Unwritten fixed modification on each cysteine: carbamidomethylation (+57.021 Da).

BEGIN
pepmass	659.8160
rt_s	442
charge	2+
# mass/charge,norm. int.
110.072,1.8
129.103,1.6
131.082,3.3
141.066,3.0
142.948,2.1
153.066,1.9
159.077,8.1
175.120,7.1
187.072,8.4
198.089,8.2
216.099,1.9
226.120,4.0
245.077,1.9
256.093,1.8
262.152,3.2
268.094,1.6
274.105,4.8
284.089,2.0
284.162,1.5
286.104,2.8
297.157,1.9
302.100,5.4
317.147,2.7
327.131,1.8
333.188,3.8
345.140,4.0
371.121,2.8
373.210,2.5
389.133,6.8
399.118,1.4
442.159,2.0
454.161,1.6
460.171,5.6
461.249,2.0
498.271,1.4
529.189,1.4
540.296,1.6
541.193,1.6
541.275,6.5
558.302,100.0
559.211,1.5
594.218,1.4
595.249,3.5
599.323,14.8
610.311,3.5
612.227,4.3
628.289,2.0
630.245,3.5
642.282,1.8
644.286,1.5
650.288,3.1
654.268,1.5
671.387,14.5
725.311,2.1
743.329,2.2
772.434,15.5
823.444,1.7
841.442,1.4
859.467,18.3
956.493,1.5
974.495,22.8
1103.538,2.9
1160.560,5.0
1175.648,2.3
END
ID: ASGEDSTIPQASR (99%)
Modifications: none
Chemical formula: C52H87N17O23
Error: +1.0 ppm
Share of listed intensity explained: 80%
Bonds covered: 11 of 12
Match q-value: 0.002
Protein: B-cell lymphoma 6 protein (BCL6, P41182)
Species: Homo sapiens
Peptide ends: one end was not made by the enzyme
Order not fixed by the main ion series: A1-S2
Interpreted peaks:
| m/z | ion |
|---|---|
| 131.082 | a2 |
| 141.066 | b2-H2O |
| 159.077 | b2 |
| 175.120 | y1 |
| 187.072 | int GE |
| 198.089 | b3-H2O |
| 216.099 | b3 |
| 226.120 | int PQ |
| 245.077 | int ED |
| 256.093 | int SGE-H2O |
| 262.152 | y2 |
| 274.105 | int SGE |
| 284.089 | int GED-H2O |
| 297.157 | int PQA |
| 302.100 | int GED |
| 317.147 | a4 |
| 327.131 | b4-H2O |
| 333.188 | y3 |
| 345.140 | b4 |
| 389.133 | int SGED |
| 442.159 | b5-H2O |
| 460.171 | b5 |
| 461.249 | y4 |
| 529.189 | b6-H2O |
| 540.296 | y5-H2O |
| 541.275 | y5-NH3 |
| 558.302 | y5 |
| 630.245 | b7-H2O |
| 671.387 | y6 |
| 743.329 | b8-H2O |
| 772.434 | y7 |
| 859.467 | y8 |
| 974.495 | y9 |
| 1103.538 | y10 |
| 1160.560 | y11 |

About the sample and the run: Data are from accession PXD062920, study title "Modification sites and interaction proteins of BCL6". Organism of origin: Homo sapiens. Experimental condition: material: BCL6 immunocomplex gel band; extract: BCL6 immunoprecipitation, in-gel trypsin digest; treatment: bait: BCL6. Proteolytic enzyme: trypsin. Spectra were recorded on Orbitrap Fusion Lumos using HCD fragmentation.